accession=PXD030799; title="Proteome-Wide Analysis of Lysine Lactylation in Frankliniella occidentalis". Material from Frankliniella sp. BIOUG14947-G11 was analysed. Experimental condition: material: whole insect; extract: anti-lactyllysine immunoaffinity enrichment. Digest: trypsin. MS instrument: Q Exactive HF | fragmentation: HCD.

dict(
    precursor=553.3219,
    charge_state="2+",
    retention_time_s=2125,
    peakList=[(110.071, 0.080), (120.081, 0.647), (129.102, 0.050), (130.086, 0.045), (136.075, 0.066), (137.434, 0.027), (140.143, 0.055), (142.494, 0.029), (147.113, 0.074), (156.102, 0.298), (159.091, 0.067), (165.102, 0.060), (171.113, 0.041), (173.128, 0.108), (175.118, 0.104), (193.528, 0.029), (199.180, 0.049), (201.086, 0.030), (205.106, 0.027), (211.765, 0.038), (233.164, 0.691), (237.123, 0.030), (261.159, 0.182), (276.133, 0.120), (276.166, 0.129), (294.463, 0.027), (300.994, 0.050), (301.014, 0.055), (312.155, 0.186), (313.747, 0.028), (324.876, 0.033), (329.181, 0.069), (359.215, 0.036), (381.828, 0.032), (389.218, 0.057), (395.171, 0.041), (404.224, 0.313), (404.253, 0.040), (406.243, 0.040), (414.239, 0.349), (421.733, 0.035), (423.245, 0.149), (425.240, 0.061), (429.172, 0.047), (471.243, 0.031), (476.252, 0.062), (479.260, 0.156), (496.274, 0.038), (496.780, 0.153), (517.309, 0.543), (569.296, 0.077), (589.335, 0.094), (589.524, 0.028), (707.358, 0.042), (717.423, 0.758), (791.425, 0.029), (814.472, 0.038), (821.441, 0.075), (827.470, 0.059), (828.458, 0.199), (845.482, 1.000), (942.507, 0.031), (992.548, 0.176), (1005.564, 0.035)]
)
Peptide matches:
  LFQK(lac)IQTR: 0.90
Calculated monoisotopic mass: 1104.6291 Da
Matched intensity: 71%
Order not shown by the fragments: none
Peak identities:
175.118 → y1 +R
276.166 → y2 +T
404.224 → y3 +Q
517.309 → y4 +I
717.423 → y5 +K(lac)
359.215 → y5 2+
845.482 → y6 +Q
423.245 → y6 2+
992.548 → y7 +F
496.780 → y7 2+
261.159 → b2 +LF
389.218 → b3 +Q
589.335 → b4 +K(lac)
827.470 → y6-H2O
828.458 → y6-NH3
414.239 → y6-H2O 2+
233.164 → a2
276.133 → int(FQ)
329.181 → int(QK(lac))
476.252 → int(FQK(lac))
120.081 → Imm-F